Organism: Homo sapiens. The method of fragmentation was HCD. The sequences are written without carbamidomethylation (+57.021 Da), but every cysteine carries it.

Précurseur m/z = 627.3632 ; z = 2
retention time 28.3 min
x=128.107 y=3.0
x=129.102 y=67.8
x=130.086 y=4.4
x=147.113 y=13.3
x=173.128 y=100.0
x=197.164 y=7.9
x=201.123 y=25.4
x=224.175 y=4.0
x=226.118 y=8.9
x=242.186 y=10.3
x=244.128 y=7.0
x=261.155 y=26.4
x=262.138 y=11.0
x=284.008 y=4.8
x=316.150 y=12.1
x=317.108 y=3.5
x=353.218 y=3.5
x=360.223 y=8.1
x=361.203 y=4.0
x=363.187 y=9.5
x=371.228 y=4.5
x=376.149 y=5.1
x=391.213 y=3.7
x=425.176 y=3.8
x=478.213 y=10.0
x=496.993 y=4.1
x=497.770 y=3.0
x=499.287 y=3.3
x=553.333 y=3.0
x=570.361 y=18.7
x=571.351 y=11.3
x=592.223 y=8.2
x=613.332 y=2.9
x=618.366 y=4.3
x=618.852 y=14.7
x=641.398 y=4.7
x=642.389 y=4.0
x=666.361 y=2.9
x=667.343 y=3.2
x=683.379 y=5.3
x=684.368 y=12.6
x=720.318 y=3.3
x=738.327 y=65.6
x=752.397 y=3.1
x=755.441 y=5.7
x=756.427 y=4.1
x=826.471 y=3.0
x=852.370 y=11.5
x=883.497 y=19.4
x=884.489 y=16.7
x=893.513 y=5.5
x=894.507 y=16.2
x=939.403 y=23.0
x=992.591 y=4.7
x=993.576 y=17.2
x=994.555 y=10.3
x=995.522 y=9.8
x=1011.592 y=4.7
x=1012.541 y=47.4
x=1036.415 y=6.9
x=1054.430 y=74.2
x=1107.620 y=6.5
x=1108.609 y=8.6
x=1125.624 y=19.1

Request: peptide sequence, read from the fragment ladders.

Neutral mass 1252.712 Da (precursor m/z 627.3632, 2+).

y series from the C-terminal end, starting value H2O + H+ (19.018):
y1 147.113: +128.095 = K
y2 261.155: +114.042 = N
y3 360.223: +99.068 = V
y5 570.361: +210.138 = a gap, perhaps L/I + P
y6 641.398: +71.037 = A
y7 755.441: +114.043 = N
y8 826.471: +71.030 = A
y9 883.497: +57.026 = G
y10 1012.541: +129.044 = possibly E
y11 1125.624: +113.083 = L/I
Spacing between the final y ion and MH+: 128.10 = K

b series, N-terminal residue first, counted from a proton (1.007):
b2 242.186: +241.179 = a gap, perhaps K + L/I
b3 371.228: +129.042 = possibly E
b 499.287: +128.059 = a gap, perhaps Q, or A + G
b 613.332: +114.045 = N
b 684.368: +71.036 = A
b 894.507: +210.139 = a gap, perhaps L/I + P
b 993.576: +99.069 = V
b 1107.620: +114.044 = N
Remaining mass between the last b ion and MH+ - H2O: 128.09 = K

From these steps alone: KL[129.042]GANA[210.139]VNK. I and L are not distinguished.

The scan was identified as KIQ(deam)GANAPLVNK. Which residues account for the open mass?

The gap of 129.042 is Q(deam), calculated 129.043.
The gap of 210.139 is PL, calculated 210.137.
The whole peptide comes to 1252.714 Da, against 1252.712 measured.

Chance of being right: 99%
Fragment assignments: 147.113 = y1 +K, 261.155 = y2 +N, 360.223 = y3 +V, 570.361 = y5 +PL, 641.398 = y6 +A, 755.441 = y7 +N, 826.471 = y8 +A, 883.497 = y9 +G, 1012.541 = y10 +Q(deam), 1125.624 = y11 +I, 242.186 = b2 +KI, 371.228 = b3 +Q(deam), 499.287 = b5 +GA, 613.332 = b6 +N, 684.368 = b7 +A, 391.213 = b8++ +P, 894.507 = b9 +L, 993.576 = b10 +V, 1107.620 = b11 +N, 129.102 = y1-H2O, 130.086 = y1-NH3, 244.128 = y2-NH3, 553.333 = y5-NH3, 995.522 = y10-NH3, 1108.609 = y11-NH3, 224.175 = b2-H2O, 353.218 = b3-H2O, 666.361 = b7-H2O, 667.343 = b7-NH3, 618.852 = precursor-NH3++